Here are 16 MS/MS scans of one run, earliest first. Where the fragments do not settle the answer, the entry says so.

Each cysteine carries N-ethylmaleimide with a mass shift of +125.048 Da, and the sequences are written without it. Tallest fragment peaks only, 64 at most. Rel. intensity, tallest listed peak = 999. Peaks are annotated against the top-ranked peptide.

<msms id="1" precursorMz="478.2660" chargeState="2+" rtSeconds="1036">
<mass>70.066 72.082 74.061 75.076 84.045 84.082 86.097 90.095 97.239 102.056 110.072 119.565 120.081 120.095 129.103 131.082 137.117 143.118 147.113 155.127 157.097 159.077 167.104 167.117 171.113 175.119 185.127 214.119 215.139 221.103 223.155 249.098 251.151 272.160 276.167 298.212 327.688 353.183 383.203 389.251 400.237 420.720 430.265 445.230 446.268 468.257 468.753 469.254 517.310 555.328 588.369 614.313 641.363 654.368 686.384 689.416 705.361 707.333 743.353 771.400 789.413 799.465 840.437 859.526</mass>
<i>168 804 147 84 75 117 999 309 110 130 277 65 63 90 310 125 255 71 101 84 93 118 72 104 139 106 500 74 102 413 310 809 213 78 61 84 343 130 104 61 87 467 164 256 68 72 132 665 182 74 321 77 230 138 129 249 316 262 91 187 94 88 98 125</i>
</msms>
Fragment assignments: [(74.061, "Imm-T"), (84.045, "Imm-E-H2O"), (86.097, "Imm-L/I"), (102.056, "Imm-E"), (110.072, "Imm-H"), (143.118, "a2"), (171.113, "b2"), (175.119, "y1"), (272.160, "a3"), (276.167, "y2"), (327.688, "y5++"), (383.203, "y6-H2O++"), (389.251, "y3"), (420.720, "y7++"), (468.257, "parent-H2O++"), (468.753, "parent-NH3++"), (469.254, "parent-NH3++ M+1"), (517.310, "y4"), (654.368, "y5"), (840.437, "y7")]
Leading candidate: IGEHQITR as its M+2 isotope
ID confidence: 99%
Formula: C40H68N14O13

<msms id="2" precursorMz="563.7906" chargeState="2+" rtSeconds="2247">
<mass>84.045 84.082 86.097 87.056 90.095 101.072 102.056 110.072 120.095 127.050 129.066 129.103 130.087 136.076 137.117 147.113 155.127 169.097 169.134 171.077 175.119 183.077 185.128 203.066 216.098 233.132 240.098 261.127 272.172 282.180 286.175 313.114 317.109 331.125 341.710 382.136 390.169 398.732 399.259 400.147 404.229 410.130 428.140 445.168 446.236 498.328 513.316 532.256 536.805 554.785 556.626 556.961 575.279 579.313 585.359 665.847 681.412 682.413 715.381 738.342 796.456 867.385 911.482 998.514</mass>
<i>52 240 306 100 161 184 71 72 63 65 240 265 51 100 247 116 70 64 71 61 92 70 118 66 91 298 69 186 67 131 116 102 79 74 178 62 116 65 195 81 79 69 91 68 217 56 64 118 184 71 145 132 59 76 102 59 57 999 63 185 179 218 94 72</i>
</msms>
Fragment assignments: [(86.097, "Imm-L/I"), (87.056, "Imm-N"), (101.072, "a2"), (129.066, "b2"), (185.128, "y1"), (203.066, "int(SD)"), (216.098, "b3"), (286.175, "y2"), (313.114, "b4-H2O"), (317.109, "int(SDN)"), (331.125, "b4"), (341.710, "y6++"), (398.732, "y7++"), (399.259, "y3"), (428.140, "b5-NH3"), (445.168, "b5"), (498.328, "y4"), (554.785, "parent-H2O++"), (585.359, "y5"), (682.413, "y6"), (796.456, "y7"), (911.482, "y8"), (998.514, "y9")]
Leading candidate: GASDNPSVLTR(+10)
ID confidence: 99%
Formula: C39[13C]6H77N11[15N]4O18

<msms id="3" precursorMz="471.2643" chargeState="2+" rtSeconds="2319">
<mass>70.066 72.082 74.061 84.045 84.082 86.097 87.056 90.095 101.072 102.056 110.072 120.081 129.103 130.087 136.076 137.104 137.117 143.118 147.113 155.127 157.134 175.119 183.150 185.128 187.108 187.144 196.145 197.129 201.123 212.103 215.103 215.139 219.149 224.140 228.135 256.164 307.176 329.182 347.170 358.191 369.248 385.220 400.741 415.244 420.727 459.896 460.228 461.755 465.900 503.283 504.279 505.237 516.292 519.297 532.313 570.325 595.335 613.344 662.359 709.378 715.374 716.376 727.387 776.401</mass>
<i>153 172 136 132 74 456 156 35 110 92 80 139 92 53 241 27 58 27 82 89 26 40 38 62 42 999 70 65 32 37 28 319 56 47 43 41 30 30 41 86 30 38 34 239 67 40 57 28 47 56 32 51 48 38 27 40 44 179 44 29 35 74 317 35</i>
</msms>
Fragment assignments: [(70.066, "Imm-P"), (74.061, "a1"), (86.097, "Imm-L/I"), (87.056, "Imm-N"), (136.076, "Imm-Y"), (137.117, "y1-H2O"), (155.127, "y1"), (187.144, "a2"), (197.129, "b2-H2O"), (212.103, "int(NP)"), (215.139, "b2"), (228.135, "int(LN)"), (307.176, "y5++"), (329.182, "b3"), (415.244, "y3"), (516.292, "y4"), (595.335, "y5-H2O"), (613.344, "y5"), (709.378, "y6-H2O"), (727.387, "y6")]
Leading candidate: TLNPTPYK(+8)
ID confidence: 99%
Formula: C37[13C]6H68N8[15N]2O13

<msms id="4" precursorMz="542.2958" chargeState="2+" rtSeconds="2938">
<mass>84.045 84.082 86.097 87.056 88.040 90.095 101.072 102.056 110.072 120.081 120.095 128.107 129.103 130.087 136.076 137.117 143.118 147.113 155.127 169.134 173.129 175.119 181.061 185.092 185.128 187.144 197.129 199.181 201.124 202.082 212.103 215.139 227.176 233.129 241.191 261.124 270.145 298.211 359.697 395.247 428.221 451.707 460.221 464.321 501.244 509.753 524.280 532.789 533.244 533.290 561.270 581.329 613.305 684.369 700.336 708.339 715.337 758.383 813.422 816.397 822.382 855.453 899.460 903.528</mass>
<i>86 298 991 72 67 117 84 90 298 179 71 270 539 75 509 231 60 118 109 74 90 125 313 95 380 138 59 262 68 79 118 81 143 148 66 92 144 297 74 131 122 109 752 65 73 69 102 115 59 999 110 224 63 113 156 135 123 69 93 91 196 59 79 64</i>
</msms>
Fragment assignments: none
Leading candidate: unassigned

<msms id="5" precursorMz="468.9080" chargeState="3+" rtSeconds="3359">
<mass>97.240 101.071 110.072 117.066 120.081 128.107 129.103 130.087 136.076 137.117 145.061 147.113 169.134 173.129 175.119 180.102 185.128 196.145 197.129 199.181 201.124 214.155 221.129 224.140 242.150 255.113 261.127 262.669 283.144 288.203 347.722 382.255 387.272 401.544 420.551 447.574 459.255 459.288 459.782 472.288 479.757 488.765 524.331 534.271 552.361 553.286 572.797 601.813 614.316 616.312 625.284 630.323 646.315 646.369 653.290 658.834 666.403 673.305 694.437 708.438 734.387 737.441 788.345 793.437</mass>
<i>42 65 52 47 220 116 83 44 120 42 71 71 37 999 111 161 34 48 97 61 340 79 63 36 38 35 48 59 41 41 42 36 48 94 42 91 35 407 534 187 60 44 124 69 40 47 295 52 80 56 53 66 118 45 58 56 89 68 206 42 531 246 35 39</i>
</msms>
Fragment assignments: [(117.066, "a2"), (129.103, "y1-H2O"), (130.087, "y1-NH3"), (145.061, "b2"), (147.113, "y1"), (401.544, "y10+++"), (420.551, "y11+++"), (479.757, "y8-H2O++"), (488.765, "y8++"), (553.286, "y9++"), (601.813, "y10++"), (630.323, "y11++"), (658.834, "y12++")]
Leading candidate: SGGPETTLGRWDK as its M+1 isotope
ID confidence: 75%

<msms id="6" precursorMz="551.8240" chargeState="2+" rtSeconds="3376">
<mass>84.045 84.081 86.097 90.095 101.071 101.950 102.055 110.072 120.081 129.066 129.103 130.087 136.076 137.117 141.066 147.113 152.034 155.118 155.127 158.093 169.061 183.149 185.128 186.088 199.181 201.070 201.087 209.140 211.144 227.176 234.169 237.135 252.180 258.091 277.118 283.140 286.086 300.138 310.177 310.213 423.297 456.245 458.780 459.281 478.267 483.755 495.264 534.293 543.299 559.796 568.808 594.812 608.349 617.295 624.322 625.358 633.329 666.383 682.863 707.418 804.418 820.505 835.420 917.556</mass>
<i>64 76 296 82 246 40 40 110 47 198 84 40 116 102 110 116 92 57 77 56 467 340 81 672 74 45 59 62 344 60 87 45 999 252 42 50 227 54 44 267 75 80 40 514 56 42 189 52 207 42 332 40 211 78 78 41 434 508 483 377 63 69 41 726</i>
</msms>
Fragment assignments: [(84.045, "Imm-Q-NH3"), (86.097, "Imm-L/I"), (101.071, "Imm-Q"), (129.066, "int(GA)"), (137.117, "y1-H2O"), (155.127, "y1"), (158.093, "a2"), (169.061, "b2-NH3"), (183.149, "int(PI-CO)"), (186.088, "b2"), (211.144, "int(PI)"), (234.169, "y2-H2O"), (252.180, "y2"), (283.140, "b3"), (310.213, "int(PIV)"), (423.297, "int(PIVL)"), (459.281, "y9++"), (478.267, "b5-NH3"), (495.264, "y5"), (608.349, "y6"), (707.418, "y7"), (820.505, "y8"), (917.556, "y9")]
Leading candidate: GQPIVLGADPK(+8)
ID confidence: 99%
Formula: C43[13C]6H83N11[15N]2O15

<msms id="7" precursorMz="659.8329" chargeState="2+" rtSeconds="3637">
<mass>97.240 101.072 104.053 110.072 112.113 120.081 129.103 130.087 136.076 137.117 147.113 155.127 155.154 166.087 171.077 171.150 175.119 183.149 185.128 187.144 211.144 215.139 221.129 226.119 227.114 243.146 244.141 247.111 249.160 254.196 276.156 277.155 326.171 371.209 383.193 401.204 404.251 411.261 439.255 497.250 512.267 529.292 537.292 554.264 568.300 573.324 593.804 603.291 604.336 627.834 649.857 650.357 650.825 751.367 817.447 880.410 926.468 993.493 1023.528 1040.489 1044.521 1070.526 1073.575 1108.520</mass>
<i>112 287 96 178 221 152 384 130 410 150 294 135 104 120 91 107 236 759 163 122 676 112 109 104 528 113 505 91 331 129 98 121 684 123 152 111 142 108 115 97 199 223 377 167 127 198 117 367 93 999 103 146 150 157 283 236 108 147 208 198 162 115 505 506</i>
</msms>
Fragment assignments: [(104.053, "Imm-M"), (112.113, "a1"), (129.103, "y1-H2O"), (130.087, "y1-NH3"), (147.113, "y1"), (183.149, "a2"), (211.144, "b2"), (276.156, "y2"), (326.171, "b3"), (404.251, "y3"), (411.261, "a4"), (439.255, "b4"), (497.250, "y8++"), (568.300, "b5"), (604.336, "y5"), (627.834, "parent-CH4SO++"), (650.825, "parent-H2O++"), (751.367, "y6"), (880.410, "y7"), (993.493, "y8"), (1044.521, "y9-CH4SO"), (1108.520, "y9")]
Leading candidate: (+26)-IADLEM(ox)AEKEK
ID confidence: 35%

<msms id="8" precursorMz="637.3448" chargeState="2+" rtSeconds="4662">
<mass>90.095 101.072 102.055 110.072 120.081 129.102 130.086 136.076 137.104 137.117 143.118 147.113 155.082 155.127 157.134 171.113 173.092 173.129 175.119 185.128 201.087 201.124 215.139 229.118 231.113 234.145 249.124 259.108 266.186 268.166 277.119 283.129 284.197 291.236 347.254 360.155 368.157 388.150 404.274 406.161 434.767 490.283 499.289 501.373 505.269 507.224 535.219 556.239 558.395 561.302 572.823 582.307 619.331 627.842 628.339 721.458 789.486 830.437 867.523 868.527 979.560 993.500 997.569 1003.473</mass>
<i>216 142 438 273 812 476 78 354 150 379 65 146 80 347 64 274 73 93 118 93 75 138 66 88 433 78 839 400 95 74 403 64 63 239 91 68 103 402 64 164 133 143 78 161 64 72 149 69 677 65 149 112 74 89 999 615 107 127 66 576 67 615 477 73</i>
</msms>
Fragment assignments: [(102.055, "a1"), (120.081, "Imm-F"), (136.076, "Imm-Y"), (137.117, "y1-H2O"), (155.082, "int(GP)"), (155.127, "y1"), (249.124, "a2"), (259.108, "b2-H2O"), (268.166, "int(GPI)"), (277.119, "b2"), (291.236, "y2"), (347.254, "int(PIK(+8))"), (388.150, "b3-H2O"), (404.274, "int(GPIK(+8))"), (406.161, "b3"), (434.767, "y7++"), (490.283, "y8-H2O++"), (499.289, "y8++"), (501.373, "y4"), (535.219, "b4-H2O"), (558.395, "y5"), (572.823, "y9++"), (628.339, "parent-H2O++"), (721.458, "y6"), (868.527, "y7"), (979.560, "y8-H2O"), (997.569, "y8")]
Leading candidate: EFEFYGPIK(+8)K(+8)
ID confidence: 99%
Formula: C50[13C]12H88N8[15N]4O16

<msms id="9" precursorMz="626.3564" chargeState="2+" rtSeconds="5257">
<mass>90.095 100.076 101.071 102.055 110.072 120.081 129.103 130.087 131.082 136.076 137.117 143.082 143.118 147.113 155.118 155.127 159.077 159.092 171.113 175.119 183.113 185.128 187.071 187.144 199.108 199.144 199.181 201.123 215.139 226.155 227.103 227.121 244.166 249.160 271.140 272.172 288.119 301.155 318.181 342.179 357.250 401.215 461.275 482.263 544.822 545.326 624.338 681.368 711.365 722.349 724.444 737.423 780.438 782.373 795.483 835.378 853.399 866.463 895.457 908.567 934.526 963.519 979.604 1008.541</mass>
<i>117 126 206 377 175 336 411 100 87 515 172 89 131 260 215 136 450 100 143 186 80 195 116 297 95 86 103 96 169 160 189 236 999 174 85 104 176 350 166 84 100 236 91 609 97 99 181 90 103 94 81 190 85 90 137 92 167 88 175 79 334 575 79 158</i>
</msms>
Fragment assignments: [(129.103, "y1-H2O"), (130.087, "y1-NH3"), (136.076, "Imm-Y"), (147.113, "y1"), (226.155, "y2-H2O"), (244.166, "y2"), (301.155, "b2-NH3"), (318.181, "b2"), (357.250, "y3"), (782.373, "b6"), (895.457, "b7"), (934.526, "y8"), (1008.541, "b8")]
Leading candidate: (+26)-YKSDVYLLPK
ID confidence: 70%

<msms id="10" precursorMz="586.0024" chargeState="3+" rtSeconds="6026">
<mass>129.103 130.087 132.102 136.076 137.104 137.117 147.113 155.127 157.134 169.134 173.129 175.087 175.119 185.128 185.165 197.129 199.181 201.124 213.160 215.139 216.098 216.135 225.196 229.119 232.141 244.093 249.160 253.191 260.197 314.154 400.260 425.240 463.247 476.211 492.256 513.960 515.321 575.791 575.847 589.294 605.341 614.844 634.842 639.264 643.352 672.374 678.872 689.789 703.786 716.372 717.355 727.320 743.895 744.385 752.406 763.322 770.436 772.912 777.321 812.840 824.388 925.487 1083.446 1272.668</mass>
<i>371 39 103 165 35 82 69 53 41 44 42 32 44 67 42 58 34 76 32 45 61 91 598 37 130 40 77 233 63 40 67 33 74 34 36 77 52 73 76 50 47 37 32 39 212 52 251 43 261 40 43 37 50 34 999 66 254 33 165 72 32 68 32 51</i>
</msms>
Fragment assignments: [(129.103, "y1-H2O"), (130.087, "y1-NH3"), (147.113, "y1"), (216.135, "b2"), (260.197, "y2"), (513.960, "y14+++"), (672.374, "y12++"), (770.436, "y14++")]
Leading candidate: SKPVVEKLEAAVDELK as its M+1 isotope
ID confidence: 55%

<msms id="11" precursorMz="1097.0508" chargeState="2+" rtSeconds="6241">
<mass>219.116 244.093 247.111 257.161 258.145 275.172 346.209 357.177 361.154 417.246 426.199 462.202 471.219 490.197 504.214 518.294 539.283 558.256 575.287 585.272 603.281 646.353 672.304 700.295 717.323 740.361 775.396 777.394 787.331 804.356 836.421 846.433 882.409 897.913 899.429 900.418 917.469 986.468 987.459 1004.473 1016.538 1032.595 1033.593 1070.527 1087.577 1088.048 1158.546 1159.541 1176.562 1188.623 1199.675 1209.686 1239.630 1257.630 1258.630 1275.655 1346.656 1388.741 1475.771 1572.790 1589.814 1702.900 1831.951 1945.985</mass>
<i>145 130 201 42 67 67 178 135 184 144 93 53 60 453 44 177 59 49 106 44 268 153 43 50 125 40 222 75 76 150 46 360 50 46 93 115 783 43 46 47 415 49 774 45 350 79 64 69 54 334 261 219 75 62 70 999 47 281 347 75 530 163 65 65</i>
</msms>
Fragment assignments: [(219.116, "a2"), (244.093, "int(NE)"), (247.111, "b2"), (257.161, "y2-H2O"), (258.145, "y2-NH3"), (275.172, "y2"), (346.209, "y3"), (357.177, "int(NEL)"), (361.154, "b3"), (417.246, "y4"), (426.199, "b4-CH4SO"), (462.202, "a4"), (471.219, "int(NELN)"), (490.197, "b4"), (518.294, "y5"), (539.283, "b5-CH4SO"), (575.287, "a5"), (585.272, "b5-H2O"), (603.281, "b5"), (646.353, "y6"), (700.295, "b6-NH3"), (717.323, "b6"), (740.361, "b7-CH4SO"), (775.396, "y7"), (787.331, "b7-NH3"), (804.356, "b7"), (846.433, "y8"), (899.429, "b8-H2O"), (900.418, "b8-NH3"), (917.469, "y9"), (986.468, "b9-H2O"), (1004.473, "b9"), (1016.538, "y10"), (1087.577, "y11"), (1158.546, "b11-H2O"), (1159.541, "b11-NH3"), (1176.562, "b11"), (1188.623, "y12"), (1258.630, "y13-NH3"), (1275.655, "y13"), (1346.656, "b13"), (1388.741, "y14"), (1475.771, "y15"), (1572.790, "y16-NH3"), (1589.814, "y16"), (1702.900, "y17"), (1831.951, "y18"), (1945.985, "y19")]
Leading candidate: M(ox)VNELNSLSTAVAAEQTAAQK as its M+1 isotope
ID confidence: 99%
Formula: C90H154N26O35S

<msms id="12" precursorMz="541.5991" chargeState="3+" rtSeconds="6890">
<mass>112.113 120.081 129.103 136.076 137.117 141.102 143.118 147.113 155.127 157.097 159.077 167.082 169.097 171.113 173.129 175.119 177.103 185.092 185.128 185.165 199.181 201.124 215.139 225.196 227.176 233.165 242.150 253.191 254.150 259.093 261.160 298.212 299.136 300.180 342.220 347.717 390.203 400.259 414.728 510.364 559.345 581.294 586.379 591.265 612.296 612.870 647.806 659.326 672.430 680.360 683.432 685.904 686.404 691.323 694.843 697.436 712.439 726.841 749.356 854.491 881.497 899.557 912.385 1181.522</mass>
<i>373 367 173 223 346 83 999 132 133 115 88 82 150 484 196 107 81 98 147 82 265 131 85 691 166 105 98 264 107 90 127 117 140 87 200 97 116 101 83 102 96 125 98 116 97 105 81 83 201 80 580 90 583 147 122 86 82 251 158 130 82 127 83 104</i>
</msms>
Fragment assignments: [(120.081, "Imm-F"), (136.076, "Imm-Y"), (137.117, "y1-H2O"), (143.118, "a2"), (155.127, "y1"), (171.113, "b2"), (242.150, "b3"), (591.265, "y9++"), (612.296, "y4"), (647.806, "y10++"), (659.326, "y11-CH4SO++"), (691.323, "y11++"), (694.843, "y12-CH4SO++"), (726.841, "y12++"), (749.356, "y5"), (1181.522, "y9")]
Leading candidate: AVASLDSMVHYFM(ox)K(+8)
ID confidence: 99%
Formula: C66[13C]6H111N15[15N]2O21S2

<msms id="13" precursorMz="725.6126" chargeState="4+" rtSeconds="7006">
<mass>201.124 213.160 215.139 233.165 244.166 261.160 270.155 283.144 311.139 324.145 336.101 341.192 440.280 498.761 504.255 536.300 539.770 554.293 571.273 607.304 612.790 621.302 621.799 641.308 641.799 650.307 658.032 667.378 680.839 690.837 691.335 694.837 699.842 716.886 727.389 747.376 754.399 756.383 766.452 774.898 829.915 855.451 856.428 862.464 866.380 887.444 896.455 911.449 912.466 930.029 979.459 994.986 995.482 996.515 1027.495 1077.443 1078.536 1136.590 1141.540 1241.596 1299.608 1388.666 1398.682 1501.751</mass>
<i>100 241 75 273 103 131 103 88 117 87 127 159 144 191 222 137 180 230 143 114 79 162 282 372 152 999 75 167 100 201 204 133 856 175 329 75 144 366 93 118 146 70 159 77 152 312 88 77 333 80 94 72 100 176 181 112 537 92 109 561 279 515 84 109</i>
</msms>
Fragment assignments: [(213.160, "b2"), (215.139, "int(TL)"), (233.165, "int(FI-CO)"), (261.160, "int(FI)"), (270.155, "y2"), (283.144, "int(YF-CO)"), (311.139, "int(YF)"), (324.145, "int(WH)"), (341.192, "y3"), (504.255, "y4"), (536.300, "b4"), (539.770, "b9++"), (571.273, "y10++"), (612.790, "b10-NH3++"), (621.302, "b10++"), (621.799, "y11++"), (641.308, "y5"), (641.799, "y12-NH3++"), (650.307, "y12++"), (690.837, "y13-H2O++"), (691.335, "y13-NH3++"), (694.837, "b11++"), (699.842, "y13++"), (747.376, "y14-H2O++"), (754.399, "y6"), (756.383, "y14++"), (829.915, "y15++"), (855.451, "y7"), (862.464, "b7"), (911.449, "y16++"), (912.466, "y8"), (1027.495, "y9"), (1078.536, "b9"), (1141.540, "y10"), (1241.596, "b10"), (1299.608, "y12"), (1388.666, "b11"), (1398.682, "y13"), (1501.751, "b12")]
Leading candidate: VLWHPTQTDYFIVGTNDGTLHYADK(+8)
ID confidence: 99%
Formula: C127[13C]6H191N31[15N]2O40

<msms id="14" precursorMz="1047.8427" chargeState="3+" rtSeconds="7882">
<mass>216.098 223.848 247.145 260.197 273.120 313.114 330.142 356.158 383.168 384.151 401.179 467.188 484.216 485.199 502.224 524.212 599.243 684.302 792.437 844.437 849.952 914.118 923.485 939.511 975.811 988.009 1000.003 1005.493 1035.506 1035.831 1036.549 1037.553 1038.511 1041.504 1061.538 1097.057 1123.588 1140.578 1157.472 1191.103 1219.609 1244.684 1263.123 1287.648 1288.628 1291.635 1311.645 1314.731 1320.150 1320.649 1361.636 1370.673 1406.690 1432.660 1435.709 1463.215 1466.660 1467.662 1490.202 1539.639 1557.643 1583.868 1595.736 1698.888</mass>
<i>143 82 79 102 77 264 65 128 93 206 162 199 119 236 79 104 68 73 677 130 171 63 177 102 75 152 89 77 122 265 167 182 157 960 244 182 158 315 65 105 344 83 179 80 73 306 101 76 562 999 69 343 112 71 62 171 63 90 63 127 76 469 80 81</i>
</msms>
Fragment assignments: [(216.098, "b2"), (260.197, "y2"), (273.120, "b3"), (313.114, "b4-NH3"), (330.142, "b4"), (383.168, "b5-H2O"), (384.151, "b5-NH3"), (401.179, "b5"), (484.216, "b6-H2O"), (485.199, "b6-NH3"), (502.224, "b6"), (599.243, "b8-NH3"), (792.437, "y13++"), (849.952, "y14++"), (923.485, "y15++"), (975.811, "y28+++"), (988.009, "y16++"), (1041.504, "parent-H2O+++"), (1061.538, "y17++"), (1097.057, "y18++"), (1140.578, "y19++"), (1191.103, "y20++"), (1219.609, "y21++"), (1244.684, "y10"), (1263.123, "y22++"), (1291.635, "y23++"), (1311.645, "y24-NH3++"), (1320.150, "y24++"), (1320.649, "y24++ M+1"), (1370.673, "y25++"), (1432.660, "b28-NH3++"), (1463.215, "y28++"), (1539.639, "b17-H2O"), (1557.643, "b17"), (1583.868, "y13"), (1698.888, "y14")]
Leading candidate: QSGGATGGSGTSAFEFDPELTEEERLNILK as its M+1 isotope
ID confidence: 99%
Formula: C134H210N36O51

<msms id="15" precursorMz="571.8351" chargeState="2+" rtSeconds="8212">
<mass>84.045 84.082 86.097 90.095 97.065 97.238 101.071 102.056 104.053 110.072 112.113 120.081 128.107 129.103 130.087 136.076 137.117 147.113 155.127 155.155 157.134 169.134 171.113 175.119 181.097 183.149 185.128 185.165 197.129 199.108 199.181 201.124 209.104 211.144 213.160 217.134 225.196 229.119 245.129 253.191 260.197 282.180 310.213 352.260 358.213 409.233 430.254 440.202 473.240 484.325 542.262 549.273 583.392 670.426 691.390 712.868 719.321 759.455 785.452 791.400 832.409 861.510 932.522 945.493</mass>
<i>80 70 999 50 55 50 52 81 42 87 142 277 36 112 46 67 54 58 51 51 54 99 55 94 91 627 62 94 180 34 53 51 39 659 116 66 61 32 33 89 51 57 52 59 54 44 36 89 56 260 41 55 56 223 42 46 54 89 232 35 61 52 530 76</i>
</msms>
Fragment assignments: [(86.097, "Imm-L/I"), (112.113, "a1"), (120.081, "Imm-F"), (169.134, "int(VP-CO)"), (175.119, "y1"), (183.149, "a2"), (185.165, "int(VL-CO)"), (197.129, "int(VP)"), (211.144, "b2"), (213.160, "int(VL)"), (310.213, "int(PVL)"), (358.213, "b3"), (473.240, "b4"), (484.325, "y4"), (542.262, "b5-H2O"), (583.392, "y5"), (670.426, "y6"), (785.452, "y7"), (932.522, "y8")]
Leading candidate: (+26)-LAFDSVPVLR
ID confidence: 80%

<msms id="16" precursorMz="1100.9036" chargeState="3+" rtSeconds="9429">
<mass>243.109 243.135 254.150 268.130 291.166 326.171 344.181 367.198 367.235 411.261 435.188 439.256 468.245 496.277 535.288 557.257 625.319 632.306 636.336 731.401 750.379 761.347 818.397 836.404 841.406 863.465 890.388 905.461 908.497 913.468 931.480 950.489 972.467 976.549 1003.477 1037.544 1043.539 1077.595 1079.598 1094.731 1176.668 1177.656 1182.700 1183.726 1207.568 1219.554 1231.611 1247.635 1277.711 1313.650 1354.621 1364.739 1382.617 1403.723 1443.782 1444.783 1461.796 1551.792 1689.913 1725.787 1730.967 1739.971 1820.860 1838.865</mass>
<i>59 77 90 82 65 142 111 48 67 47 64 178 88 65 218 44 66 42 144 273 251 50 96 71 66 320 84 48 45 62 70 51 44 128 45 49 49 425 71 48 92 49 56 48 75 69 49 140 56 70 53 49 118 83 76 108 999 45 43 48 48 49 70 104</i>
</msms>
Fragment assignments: [(243.109, "int(QN)"), (243.135, "b2"), (291.166, "y3"), (326.171, "b3-H2O"), (344.181, "b3"), (439.256, "b4-H2O"), (535.288, "y5"), (636.336, "y6"), (731.401, "y14++"), (750.379, "y7"), (818.397, "b7-H2O"), (836.404, "b7"), (863.465, "y8"), (931.480, "b8-H2O"), (976.549, "y9"), (1077.595, "y10"), (1176.668, "y11"), (1207.568, "b10"), (1277.711, "y12"), (1364.739, "y13"), (1443.782, "y14-H2O"), (1444.783, "y14-H2O M+1"), (1461.796, "y14"), (1725.787, "b14"), (1820.860, "b15-H2O"), (1838.865, "b15")]
Leading candidate: EITIYDTIEEFEQNLPSTVTLLNTPFGSK as its M+1 isotope
ID confidence: 90%
Formula: C149H231N33O51

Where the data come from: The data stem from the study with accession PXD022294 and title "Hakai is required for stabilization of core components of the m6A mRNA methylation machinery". The sample material stems from Drosophila melanogaster. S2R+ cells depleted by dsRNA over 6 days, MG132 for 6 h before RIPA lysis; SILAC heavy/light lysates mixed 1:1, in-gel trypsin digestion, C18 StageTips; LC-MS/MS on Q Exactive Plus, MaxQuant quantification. Conditions of this sample: strain: S2R+; material: cells; silac mix: Hakai knockdown (heavy) vs lacZ control knockdown (light), forward. Peptides were produced with trypsin as the protease. Spectra were recorded on Q Exactive Plus using HCD fragmentation.